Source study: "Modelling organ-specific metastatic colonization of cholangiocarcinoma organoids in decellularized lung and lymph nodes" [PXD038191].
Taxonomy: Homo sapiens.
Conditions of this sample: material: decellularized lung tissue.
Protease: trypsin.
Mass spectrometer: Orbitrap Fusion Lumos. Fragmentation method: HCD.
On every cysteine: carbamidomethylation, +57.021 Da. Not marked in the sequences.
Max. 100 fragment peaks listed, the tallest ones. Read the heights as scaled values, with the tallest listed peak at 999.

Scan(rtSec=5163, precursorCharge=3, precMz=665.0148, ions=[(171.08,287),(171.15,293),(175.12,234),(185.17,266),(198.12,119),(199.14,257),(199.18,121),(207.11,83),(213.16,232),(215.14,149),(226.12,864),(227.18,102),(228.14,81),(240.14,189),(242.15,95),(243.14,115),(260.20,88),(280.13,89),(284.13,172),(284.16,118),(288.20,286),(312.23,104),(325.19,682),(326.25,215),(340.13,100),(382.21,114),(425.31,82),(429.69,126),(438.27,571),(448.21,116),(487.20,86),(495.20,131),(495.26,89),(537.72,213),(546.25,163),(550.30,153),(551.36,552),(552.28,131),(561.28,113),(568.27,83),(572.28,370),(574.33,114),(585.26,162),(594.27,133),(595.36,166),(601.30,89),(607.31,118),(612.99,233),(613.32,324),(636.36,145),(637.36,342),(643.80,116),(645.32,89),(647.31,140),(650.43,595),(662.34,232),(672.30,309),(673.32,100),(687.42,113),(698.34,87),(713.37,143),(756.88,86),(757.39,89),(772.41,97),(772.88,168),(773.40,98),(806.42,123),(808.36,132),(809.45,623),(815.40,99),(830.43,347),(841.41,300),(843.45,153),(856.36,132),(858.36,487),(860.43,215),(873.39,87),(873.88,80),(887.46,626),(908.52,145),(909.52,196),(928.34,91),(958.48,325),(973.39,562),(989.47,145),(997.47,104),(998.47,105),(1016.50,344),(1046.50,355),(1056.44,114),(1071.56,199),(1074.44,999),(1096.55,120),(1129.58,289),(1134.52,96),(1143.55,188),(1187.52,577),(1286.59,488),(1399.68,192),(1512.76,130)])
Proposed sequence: GVPQVLIVITDGESHDADK [very high, 99%]
PTMs: none | Chemical formula: C86H141N23O31 | Calculated monoisotopic mass: 1992.0164 Da | Intensity explained: 39% | Bonds covered: 12 of 18 | Protein's organism: Homo sapiens | Stretches of unproven order: G1-V2, P3-Q4, G12-E13, D16-K19
Explained peaks: 325.19 internal VPQ | 326.25 internal VLI | 382.21 b4 | 425.31 internal VLIV | 429.69 y8 2+ | 438.27 internal PQVL | 448.21 y4 | 487.20 y9 2+ | 537.72 y10 2+ | 551.36 internal PQVLI | 585.26 y5 | 594.27 y11 2+ | 612.99 y17 3+ | 613.32 y17 3+ iso1 | 643.80 y12 2+ | 650.43 internal PQVLIV | 672.30 y6 | 756.88 y14 2+ | 757.39 y14 2+ iso1 | 806.42 y15 2+ | 858.36 y8 | 973.39 y9 | 1056.44 y10-H2O | 1074.44 y10 | 1187.52 y11 | 1286.59 y12 | 1399.68 y13 | 1512.76 y14